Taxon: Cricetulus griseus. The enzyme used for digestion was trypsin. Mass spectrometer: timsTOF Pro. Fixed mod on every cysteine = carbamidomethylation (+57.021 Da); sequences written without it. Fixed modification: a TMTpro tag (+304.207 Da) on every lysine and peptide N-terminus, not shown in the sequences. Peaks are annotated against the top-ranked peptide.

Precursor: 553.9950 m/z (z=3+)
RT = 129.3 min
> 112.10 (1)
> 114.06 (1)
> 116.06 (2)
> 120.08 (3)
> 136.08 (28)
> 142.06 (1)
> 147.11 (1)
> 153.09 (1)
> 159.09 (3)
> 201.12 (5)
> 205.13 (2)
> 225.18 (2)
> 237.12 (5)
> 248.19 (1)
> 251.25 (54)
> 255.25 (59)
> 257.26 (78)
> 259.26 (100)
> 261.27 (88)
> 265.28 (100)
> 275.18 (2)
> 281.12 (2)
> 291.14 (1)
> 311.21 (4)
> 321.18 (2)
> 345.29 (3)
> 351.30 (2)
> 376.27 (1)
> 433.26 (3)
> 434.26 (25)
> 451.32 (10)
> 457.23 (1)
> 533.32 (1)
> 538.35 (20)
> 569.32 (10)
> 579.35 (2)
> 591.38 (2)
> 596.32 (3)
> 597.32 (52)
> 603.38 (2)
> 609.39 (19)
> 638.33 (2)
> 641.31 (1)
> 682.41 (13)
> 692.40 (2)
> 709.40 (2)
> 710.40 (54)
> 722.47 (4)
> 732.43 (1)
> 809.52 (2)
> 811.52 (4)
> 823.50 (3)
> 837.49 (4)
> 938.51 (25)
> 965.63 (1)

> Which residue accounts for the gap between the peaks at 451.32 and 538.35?
It works out to 87.03, which fits serine (S) (residue mass 87.03).

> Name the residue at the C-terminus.
Lysine (K).

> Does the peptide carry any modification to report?
Modifications to report: none.

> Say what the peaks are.
451.32 -> y1, 538.35 -> y2, 609.39 -> y3, 722.47 -> y4, 837.49 -> y5, 434.26 -> b1, 597.32 -> b2, 710.40 -> b3, 938.51 -> b5, 591.38 -> y3-H2O, 692.40 -> b3-H2O, 569.32 -> a2, 682.41 -> a3, 136.08 -> imm(Y)

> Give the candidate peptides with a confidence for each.
EYLIDLASK
Confidence: very strong, 99%
Lower-ranked matches: none

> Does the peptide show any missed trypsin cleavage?
Count: 0.

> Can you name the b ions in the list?
b1, b2, b3 and b5.